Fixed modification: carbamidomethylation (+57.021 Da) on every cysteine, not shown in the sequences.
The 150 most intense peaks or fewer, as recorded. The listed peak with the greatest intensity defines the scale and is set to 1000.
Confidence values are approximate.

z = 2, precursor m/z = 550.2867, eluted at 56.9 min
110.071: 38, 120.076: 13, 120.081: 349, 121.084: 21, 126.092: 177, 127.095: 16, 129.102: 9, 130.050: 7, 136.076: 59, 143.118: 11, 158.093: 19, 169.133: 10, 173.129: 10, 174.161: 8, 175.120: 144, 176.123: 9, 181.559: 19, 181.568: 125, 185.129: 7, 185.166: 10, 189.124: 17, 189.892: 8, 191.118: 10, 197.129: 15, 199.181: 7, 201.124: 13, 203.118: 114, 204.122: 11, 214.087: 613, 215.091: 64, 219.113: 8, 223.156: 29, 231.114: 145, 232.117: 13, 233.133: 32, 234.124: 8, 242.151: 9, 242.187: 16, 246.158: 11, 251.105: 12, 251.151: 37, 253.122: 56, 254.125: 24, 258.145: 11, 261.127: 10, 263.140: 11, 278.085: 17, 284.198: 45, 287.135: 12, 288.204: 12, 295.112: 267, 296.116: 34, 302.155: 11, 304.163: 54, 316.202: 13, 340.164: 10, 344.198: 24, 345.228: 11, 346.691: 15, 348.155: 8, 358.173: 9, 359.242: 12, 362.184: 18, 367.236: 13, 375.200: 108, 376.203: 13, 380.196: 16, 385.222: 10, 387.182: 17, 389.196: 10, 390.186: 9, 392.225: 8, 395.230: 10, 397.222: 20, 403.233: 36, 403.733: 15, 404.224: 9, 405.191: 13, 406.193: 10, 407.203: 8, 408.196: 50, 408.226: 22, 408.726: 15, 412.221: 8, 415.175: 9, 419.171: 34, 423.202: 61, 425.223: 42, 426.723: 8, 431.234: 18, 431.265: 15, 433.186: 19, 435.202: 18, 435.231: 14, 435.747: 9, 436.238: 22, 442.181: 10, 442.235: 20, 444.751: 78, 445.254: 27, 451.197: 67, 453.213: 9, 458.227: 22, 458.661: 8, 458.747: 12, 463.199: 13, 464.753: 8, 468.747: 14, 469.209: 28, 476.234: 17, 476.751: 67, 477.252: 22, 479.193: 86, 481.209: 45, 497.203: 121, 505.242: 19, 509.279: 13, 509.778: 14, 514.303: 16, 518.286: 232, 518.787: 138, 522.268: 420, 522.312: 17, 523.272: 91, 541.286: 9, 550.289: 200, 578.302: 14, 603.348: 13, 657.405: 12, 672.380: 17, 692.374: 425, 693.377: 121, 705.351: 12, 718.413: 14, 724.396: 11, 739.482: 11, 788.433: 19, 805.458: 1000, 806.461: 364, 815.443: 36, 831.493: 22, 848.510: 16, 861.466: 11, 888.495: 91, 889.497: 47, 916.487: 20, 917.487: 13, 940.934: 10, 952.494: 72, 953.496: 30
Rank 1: FM[Oxidation]LK[Acetyl]FAER [99%]
Chemical formula: C51H78N12O13S; Calculated monoisotopic mass: 1098.5532 Da; Mass error: +5.1 ppm; Bond coverage: 7 of 7; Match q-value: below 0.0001; Source protein: ADP-ribosylation factor guanine nucleotide-exchange factor SEC7 (SEC7, P11075); Position in protein: 930-937; Protein's organism: Saccharomyces cerevisiae
Fragment assignments: imm(F) = 120.081 | imm(F) M+1 = 121.084 | imm(K(ac)-NH3) = 126.092 | imm(K(ac)-NH3) M+1 = 127.095 | imm(K(ac)) = 143.118 | y1-NH3 = 158.093 | y1 = 175.120 | y1 M+1 = 176.123 | int. FA-CO = 191.118 | int. FA = 219.113 | b2-CH4SO = 231.114 | b2-CH4SO M+1 = 232.117 | int. M[Oxidation]L-CO = 233.133 | y4-NH3++ = 253.122 | int. M[Oxidation]L = 261.127 | int. LK[Acetyl] = 284.198 | y2-NH3 = 287.135 | b2 = 295.112 | b2 M+1 = 296.116 | y2 = 304.163 | b3-CH4SO = 344.198 | y5++ = 346.691 | int. FAE = 348.155 | y3-NH3 = 358.173 | y3 = 375.200 | y3 M+1 = 376.203 | b3-H2O = 390.186 | y6++ = 403.233 | y6++ M+1 = 403.733 | b3 = 408.196 | int. M[Oxidation]LK[Acetyl] = 431.234 | int. LK[Acetyl]F = 431.265 | y7-CH4SO++ = 444.751 | y7-CH4SO++ M+1 = 445.254 | y7++ = 476.751 | y7++ M+1 = 477.252 | y4-NH3 = 505.242 | b4-CH4SO = 514.303 | precursor-CH4SO++ = 518.286 | precursor-CH4SO++ M+1 = 518.787 | y4 = 522.268 | y4 M+1 = 523.272 | precursor++ = 550.289 | b4 = 578.302 | y5 = 692.374 | y5 M+1 = 693.377 | y6-NH3 = 788.433 | y6 = 805.458 | y6 M+1 = 806.461 | y7-CH4SO = 888.495 | y7-CH4SO M+1 = 889.497 | y7 = 952.494 | y7 M+1 = 953.496

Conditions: The specimen is from Saccharomyces cerevisiae. Conditions of this sample: material: cells; medium: medium lacking leucine and uracil. Cleavage enzyme: trypsin. Tandem mass spectra were obtained on Orbitrap Eclipse by means of HCD fragmentation.